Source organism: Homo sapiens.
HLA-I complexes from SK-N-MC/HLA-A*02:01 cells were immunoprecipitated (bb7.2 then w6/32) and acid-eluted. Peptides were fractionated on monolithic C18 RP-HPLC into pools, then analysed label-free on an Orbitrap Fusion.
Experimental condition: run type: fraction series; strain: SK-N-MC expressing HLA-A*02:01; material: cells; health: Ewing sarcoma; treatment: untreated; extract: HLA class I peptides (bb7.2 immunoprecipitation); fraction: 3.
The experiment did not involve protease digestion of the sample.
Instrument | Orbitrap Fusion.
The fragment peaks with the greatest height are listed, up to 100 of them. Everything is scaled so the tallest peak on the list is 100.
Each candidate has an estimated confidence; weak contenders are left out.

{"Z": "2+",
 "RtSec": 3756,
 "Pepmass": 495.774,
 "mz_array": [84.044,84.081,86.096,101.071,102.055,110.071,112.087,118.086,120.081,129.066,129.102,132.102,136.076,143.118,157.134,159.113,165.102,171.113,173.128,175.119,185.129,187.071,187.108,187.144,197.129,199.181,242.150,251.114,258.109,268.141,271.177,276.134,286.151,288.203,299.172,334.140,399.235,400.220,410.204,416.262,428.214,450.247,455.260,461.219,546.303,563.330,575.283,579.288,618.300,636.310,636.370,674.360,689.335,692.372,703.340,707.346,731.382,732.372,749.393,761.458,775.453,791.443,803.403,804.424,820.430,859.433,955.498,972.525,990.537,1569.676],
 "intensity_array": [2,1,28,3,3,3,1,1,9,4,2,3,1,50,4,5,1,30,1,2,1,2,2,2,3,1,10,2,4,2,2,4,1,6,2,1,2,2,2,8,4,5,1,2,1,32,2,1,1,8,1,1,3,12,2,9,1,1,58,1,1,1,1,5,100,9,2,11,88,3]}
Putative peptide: GLAGEFQRL
Confidence: confident
Mods: none
Elemental formula: C44H71N13O13
Calculated monoisotopic mass: 989.5294 Da
Intensity explained: 84%
Bonds covered: 7 of 8
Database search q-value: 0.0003
Organism: Homo sapiens
Peaks accounted for: {"imm(E-H2O)": 84.044, "imm(L/I)": 86.096, "imm(Q)": 101.071, "imm(E)": 102.055, "imm(R-NH3)": 112.087, "imm(F)": 120.081, "int(AG)": 129.066, "y1": 132.102, "a2": 143.118, "int(LA-CO)": 157.134, "b2": 171.113, "int(LA)": 185.129, "int(GE)": 187.071, "b3": 242.150, "int(AGE)": 258.109, "y2-NH3": 271.177, "int(FQ)": 276.134, "y2": 288.203, "b4": 299.172, "int(GEF)": 334.140, "y3-NH3": 399.235, "a5": 400.220, "b5-H2O": 410.204, "y3": 416.262, "b5": 428.214, "y4-NH3": 546.303, "y4": 563.330, "b6": 575.283, "y5-H2O": 674.360, "y5": 692.372, "b7": 703.340, "y6-H2O": 731.382, "y6-NH3": 732.372, "y6": 749.393, "y7-NH3": 803.403, "y7": 820.430, "parent": 990.537}